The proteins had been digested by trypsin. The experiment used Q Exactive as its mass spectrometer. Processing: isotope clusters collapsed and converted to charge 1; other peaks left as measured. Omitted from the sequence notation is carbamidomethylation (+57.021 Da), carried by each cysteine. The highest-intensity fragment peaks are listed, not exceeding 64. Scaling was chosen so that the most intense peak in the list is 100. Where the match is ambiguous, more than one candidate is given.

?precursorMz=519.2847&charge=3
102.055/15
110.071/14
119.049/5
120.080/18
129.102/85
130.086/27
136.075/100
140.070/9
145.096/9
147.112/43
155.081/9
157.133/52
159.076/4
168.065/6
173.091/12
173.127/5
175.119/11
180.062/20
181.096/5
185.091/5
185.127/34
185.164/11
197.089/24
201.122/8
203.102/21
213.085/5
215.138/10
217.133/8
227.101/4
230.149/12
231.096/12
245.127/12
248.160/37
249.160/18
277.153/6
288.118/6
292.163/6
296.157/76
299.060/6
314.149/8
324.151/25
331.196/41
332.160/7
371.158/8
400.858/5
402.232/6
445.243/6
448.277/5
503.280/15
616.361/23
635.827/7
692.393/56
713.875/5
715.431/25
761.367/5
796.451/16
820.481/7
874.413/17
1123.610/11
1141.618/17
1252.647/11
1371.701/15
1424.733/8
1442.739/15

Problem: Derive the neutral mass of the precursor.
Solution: 1554.832 Da, found by subtracting 1.00728 from the m/z and multiplying the difference by 3.

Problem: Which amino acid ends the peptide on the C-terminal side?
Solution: Lysine, symbol K.

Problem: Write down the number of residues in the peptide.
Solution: Its length is 14 residues.

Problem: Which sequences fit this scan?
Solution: {"IATEGTYKPFSITK": "high, 99%"}

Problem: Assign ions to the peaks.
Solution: 102.055 Imm-E, 120.080 Imm-F, 129.102 y1-H2O, 130.086 y1-NH3, 136.075 Imm-Y, 145.096 AT-CO internal, 147.112 y1, 155.081 AT-H2O internal, 157.133 a2, 159.076 GT internal, 173.091 AT internal, 173.127 SI-CO internal, 185.127 b2, 201.122 SI internal, 203.102 TE-CO internal, 213.085 TE-H2O internal, 215.138 IT internal, 217.133 PF-CO internal, 230.149 y2-H2O, 231.096 TE internal, 245.127 PF internal, 248.160 y2, 288.118 TEG internal, 292.163 YK internal, 314.149 PFS-H2O internal, 332.160 PFS internal, 402.232 y7-NH3²⁺, 445.243 PFSI internal, 448.277 y4, 635.827 y11²⁺, 692.393 y6, 820.481 y7, 1123.610 y10-H2O, 1141.618 y10, 1252.647 y11-H2O, 1371.701 y12, 1424.733 y13-H2O, 1442.739 y13